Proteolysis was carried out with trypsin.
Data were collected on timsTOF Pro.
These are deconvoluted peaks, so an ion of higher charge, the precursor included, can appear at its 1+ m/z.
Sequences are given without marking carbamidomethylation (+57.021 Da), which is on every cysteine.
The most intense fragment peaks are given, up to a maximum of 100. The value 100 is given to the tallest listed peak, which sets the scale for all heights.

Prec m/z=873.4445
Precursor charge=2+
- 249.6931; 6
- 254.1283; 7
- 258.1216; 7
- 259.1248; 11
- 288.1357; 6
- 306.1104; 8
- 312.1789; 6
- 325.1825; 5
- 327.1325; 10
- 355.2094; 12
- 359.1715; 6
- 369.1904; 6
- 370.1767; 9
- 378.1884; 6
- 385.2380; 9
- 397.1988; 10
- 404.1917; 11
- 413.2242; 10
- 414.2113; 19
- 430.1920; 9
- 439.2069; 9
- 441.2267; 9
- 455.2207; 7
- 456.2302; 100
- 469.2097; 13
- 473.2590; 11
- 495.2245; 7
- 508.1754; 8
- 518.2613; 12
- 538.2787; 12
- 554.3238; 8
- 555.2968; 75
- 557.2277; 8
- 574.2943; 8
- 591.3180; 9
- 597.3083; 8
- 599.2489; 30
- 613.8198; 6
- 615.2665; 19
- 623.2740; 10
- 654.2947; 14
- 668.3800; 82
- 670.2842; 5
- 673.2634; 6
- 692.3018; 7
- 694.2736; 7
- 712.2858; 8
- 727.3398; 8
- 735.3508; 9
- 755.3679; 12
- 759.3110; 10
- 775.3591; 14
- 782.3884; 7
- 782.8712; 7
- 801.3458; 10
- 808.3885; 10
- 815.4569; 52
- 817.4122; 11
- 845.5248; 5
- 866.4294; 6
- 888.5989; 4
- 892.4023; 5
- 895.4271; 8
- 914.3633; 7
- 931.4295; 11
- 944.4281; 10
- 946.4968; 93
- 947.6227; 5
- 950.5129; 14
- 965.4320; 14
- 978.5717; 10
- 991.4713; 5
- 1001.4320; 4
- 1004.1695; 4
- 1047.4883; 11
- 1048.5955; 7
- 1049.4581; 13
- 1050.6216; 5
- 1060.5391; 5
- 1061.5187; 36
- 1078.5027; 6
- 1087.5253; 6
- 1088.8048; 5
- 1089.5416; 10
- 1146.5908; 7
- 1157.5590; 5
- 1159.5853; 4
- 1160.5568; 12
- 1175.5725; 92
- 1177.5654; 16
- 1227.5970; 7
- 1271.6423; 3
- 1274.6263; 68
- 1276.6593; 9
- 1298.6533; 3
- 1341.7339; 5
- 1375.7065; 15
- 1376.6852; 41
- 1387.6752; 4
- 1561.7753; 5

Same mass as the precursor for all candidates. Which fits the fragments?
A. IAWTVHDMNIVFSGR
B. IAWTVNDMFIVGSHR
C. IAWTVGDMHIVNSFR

Candidate B.

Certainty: very strong, 99%
Annotation:
| m/z | ion |
|---|---|
| 456.2302 | y4 |
| 946.4968 | y8 |
| 1175.5725 | y10 |
| 668.3800 | y6 |
| 555.2968 | y5 |
| 1274.6263 | y11 |
| 815.4569 | y7 |
| 1061.5187 | y9 |
| 538.2787 | y5-NH3 |
| 931.4295 | b8 |
| 808.3885 | y14-NH3(2+) |
| 430.1920 | internal TVND |
| 439.2069 | y4-NH3 |
| 782.3884 | b7-H2O |
| 258.1216 | internal AW |
| 359.1715 | internal AWT |
| 1078.5027 | b9 |
| 288.1357 | internal WT |
| 312.1789 | y2 |
| 1157.5590 | y10-H2O |
| 1561.7753 | y13 |